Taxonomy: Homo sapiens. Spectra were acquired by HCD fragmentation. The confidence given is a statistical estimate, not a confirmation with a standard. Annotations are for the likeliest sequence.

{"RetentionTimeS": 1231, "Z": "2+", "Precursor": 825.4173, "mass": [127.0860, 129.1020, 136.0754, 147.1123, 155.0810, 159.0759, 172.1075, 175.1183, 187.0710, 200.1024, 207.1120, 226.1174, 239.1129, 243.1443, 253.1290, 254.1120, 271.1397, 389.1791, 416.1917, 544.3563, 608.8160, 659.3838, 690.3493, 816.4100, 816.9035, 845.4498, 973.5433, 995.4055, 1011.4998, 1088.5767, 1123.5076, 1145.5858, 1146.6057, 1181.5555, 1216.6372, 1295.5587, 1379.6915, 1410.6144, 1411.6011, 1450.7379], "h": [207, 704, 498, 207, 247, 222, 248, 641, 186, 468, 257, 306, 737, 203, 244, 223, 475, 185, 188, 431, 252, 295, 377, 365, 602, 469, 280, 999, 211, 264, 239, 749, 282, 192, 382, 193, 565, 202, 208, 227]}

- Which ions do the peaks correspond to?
  175.12 [y1 +R], 544.36 [y4 +IQK], 659.38 [y5 +D], 845.45 [y7 +AD], 973.54 [y8 +K], 1088.58 [y9 +D], 1145.59 [y10 +G], 1216.64 [y11 +A], 608.82 [y11²⁺], 1379.69 [y12 +Y], 690.35 [y12²⁺], 1450.74 [y13 +A], 200.10 [b2 +QA], 271.14 [b3 +A], 253.13 [b3-H2O], 254.11 [b3-NH3], 416.19 [b4-H2O], 172.11 [a2], 243.14 [a3], 816.41 [precursor-H2O²⁺], 816.90 [precursor-NH3²⁺], 159.08 [AD-CO internal], 187.07 [AD internal], 136.08 [immonium Y]

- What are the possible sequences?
  QAAYAGDKADDIQKR
ID confidence: 99%
Other possibilities: none in contention

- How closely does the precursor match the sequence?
  Computed m/z 825.4157, giving +1.9 ppm error.